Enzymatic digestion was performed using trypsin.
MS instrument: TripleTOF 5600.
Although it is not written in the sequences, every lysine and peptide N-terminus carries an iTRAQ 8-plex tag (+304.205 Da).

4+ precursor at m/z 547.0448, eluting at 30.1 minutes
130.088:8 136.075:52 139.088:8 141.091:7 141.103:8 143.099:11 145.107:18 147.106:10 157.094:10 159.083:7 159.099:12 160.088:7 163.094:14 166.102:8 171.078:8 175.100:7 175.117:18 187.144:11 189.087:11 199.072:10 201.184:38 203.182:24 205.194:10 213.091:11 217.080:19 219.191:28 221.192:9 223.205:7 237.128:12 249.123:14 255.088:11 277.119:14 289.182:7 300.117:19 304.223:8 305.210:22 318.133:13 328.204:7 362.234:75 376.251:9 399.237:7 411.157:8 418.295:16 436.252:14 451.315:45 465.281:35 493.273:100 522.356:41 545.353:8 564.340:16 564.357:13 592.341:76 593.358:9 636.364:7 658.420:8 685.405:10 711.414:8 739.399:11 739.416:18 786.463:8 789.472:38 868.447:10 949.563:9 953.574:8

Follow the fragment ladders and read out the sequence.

At charge 4+, a precursor m/z of 547.0448 gives a neutral mass of 2184.150 Da.

y series, reading in from the C-terminus, initial value water plus a proton (19.018):
y1 451.315: +432.297 = K(+304.21)
y2 522.356: +71.041 = A
y3 685.405: +163.049 = Y
y4 786.463: +101.058 = T
Last y ion to whole peptide (MH+): 1398.69 = a gap, left open

b ions in order from the N-terminus, measured from a proton (1.007):
b1 362.234: +361.227 = G with the terminal +304.21
b2 493.273: +131.039 = M
b3 592.341: +99.068 = V
b4 739.416: +147.075 = F
b5 868.447: +129.031 = E

Joining the ladders at b 868.447 and y 786.463: 531.25 = a gap, left open

That gives GMVFE[531.25]TYAK; these steps do not settle the rest.

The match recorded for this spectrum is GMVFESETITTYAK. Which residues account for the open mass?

SETIT accounts for the 531.25 gap (calc. 531.254).
Its calculated mass is 2184.160 Da, and the precursor gives 2184.150.

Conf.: 0.99
Assigned peaks: 136.075 [imm Y]; 189.087 [int(ES-CO)]; 199.072 [int(ES-H2O)]; 217.080 [int(ES)]; 249.123 [int(FE-CO)]; 277.119 [int(FE)]; 305.210 [cleaved tag]; 362.234 [b1]; 451.315 [y1]; 465.281 [a2]; 493.273 [b2]; 522.356 [y2]; 564.340 [a3]; 592.341 [b3]; 685.405 [y3]; 711.414 [a4]; 739.416 [b4]; 786.463 [y4]; 868.447 [b5]